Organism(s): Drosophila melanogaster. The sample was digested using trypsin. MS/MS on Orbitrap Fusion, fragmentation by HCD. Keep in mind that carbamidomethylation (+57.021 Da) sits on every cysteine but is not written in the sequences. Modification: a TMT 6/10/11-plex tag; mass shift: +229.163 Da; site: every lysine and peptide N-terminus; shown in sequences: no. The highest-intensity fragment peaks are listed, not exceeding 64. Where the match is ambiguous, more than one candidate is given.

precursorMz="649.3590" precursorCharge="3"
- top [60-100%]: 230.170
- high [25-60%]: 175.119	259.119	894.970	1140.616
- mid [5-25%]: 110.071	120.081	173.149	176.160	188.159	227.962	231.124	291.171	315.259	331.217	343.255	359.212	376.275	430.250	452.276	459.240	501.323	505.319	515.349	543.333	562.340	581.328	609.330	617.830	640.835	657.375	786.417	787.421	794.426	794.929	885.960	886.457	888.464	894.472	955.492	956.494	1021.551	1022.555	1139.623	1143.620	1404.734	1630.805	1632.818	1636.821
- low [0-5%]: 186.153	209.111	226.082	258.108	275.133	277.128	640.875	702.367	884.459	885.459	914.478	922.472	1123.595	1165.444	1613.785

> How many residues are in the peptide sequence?
The peptide has 12 residues.

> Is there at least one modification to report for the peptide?
No reportable modification.

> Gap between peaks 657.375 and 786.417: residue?
The two peaks differ by 129.042; this matches glutamate (E), residue mass 129.043.

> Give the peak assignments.
y1+ +R = 175.119; y5++ = 452.276; y9++ = 702.367; y11++ +AL = 794.426; b1+ +E = 359.212; b2+ +A = 430.250; b3+ +L = 543.333; b4+ +N = 657.375; b5+ +E = 786.417; b6+ +Q = 914.478; y7-NH3+ = 1143.620; a1+ = 331.217; intact tag = 230.170; y11++ isotope = 794.929

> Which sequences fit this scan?
EALNEQEEELKR
Certainty: very strong

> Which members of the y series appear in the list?
y1, y5, y9 and y11.

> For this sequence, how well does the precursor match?
Error +1.5 ppm vs. calculated m/z 649.3580.

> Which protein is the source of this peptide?
Phosphate transporter (NaPi-III, Q9VTG0), residues 442 to 453.